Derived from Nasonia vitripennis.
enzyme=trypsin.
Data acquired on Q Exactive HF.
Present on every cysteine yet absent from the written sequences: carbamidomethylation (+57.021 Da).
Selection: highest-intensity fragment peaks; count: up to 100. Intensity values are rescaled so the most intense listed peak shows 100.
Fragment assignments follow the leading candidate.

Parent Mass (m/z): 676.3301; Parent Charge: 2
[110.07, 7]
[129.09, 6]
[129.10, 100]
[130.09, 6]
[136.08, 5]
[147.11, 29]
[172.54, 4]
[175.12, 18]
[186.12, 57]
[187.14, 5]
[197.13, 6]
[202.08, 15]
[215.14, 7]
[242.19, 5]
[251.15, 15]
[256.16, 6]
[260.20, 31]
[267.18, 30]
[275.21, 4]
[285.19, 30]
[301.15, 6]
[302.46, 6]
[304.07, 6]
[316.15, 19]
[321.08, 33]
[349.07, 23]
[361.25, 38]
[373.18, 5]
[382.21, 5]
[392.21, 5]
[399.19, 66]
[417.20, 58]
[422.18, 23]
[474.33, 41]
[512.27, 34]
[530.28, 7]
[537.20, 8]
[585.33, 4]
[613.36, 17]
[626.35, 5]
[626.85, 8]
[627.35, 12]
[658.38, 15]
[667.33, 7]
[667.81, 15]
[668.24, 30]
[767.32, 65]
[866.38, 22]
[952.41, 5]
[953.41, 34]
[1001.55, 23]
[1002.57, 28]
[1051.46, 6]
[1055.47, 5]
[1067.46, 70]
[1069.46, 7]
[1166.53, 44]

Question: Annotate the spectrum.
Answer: y1 +R (175.12); y3 +SC (422.18); y4 +D (537.20); y5 +M (668.24); y6 +V (767.32); y7 +V (866.38); y8 +S (953.41); y9 +N (1067.46); y10 +V (1166.53); b2 +GK (186.12); b3 +V (285.19); b6 +NSV (585.33); b3-18 (267.18); b4-17 (382.21); precursor-18^2 (667.33); precursor-17^2 (667.81); int. VNS (301.15)

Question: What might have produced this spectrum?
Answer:
1) GKVNSVVMDSCR | 0.99

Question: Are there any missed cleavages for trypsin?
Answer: 1 (after K2).